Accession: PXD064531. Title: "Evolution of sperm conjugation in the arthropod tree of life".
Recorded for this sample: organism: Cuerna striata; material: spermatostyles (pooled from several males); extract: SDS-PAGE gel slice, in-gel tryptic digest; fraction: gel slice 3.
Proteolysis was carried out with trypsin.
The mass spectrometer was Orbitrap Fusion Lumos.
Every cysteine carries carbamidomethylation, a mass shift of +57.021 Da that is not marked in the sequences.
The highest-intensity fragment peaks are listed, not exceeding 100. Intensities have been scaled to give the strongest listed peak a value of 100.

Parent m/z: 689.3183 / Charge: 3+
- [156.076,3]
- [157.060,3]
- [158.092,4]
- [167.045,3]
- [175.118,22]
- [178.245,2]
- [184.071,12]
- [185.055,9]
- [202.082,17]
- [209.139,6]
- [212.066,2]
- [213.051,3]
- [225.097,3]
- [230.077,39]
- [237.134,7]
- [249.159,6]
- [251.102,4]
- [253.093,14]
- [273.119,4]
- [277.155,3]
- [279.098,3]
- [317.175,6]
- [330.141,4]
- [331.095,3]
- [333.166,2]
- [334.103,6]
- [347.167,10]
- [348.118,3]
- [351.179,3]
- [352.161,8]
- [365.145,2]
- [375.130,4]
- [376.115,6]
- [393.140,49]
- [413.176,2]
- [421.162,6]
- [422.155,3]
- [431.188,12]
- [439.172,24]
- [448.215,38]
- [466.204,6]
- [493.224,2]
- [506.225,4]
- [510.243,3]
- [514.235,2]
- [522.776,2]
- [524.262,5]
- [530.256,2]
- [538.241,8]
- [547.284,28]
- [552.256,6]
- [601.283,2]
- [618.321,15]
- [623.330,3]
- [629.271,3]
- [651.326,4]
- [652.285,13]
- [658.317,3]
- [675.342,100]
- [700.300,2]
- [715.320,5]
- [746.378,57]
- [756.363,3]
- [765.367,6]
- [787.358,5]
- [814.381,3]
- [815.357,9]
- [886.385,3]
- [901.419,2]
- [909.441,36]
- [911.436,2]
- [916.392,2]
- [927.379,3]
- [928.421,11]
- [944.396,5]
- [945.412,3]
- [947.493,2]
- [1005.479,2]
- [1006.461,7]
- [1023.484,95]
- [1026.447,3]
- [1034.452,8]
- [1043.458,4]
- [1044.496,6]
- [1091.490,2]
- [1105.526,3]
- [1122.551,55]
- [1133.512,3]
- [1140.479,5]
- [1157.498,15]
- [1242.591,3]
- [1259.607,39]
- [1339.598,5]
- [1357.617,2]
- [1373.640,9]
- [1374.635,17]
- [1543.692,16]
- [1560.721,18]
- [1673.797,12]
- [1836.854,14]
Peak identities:
175.118: y1 +R
347.167: y3 +GD
448.215: y4 +T
547.284: y5 +V
618.321: y6 +A
675.342: y7 +G
746.378: y8 +A
909.441: y9 +Y
1023.484: y10 +N
1122.551: y11 +V
1259.607: y12 +H
1374.635: y13 +D
1560.721: y14 +W
1673.797: y15 +I
1836.854: y16 +Y
230.077: b2 +ND
393.140: b3 +Y
506.225: b4 +I
944.396: b7 +WDH
1043.458: b8 +V
1157.498: b9 +N
158.092: y1-NH3
273.119: y2-NH3
330.141: y3-NH3
431.188: y4-NH3
530.256: y5-NH3
658.317: y7-NH3
1005.479: y10-H2O
1006.461: y10-NH3
1105.526: y11-NH3
1242.591: y12-NH3
1357.617: y13-NH3
1543.692: y14-NH3
212.066: b2-H2O
213.051: b2-NH3
375.130: b3-H2O
376.115: b3-NH3
1140.479: b9-NH3
202.082: a2
365.145: a3
916.392: a7
209.139: internal HV-CO
225.097: internal DH-CO
237.134: internal HV
249.159: internal YI-CO
251.102: internal DY-CO
253.093: internal DH
277.155: internal YI
279.098: internal DY
351.179: internal HVN
352.161: internal DHV
439.172: internal WDH
466.204: internal DHVN
538.241: internal WDHV
552.256: internal IWDH
Hits:
1) NDYIWDHVNYAGAVTGDR | near certain, 99%
Modifications: none; Elemental formula: C91H128N26O30; Share of listed intensity explained: 82%; Cleavages seen: 15 of 17; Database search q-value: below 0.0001; Protein match: Cytosol aminopeptidase (g.23098, A0A1B6G7K8); Protein positions: 397-414; Observed mass: 2064.933 Da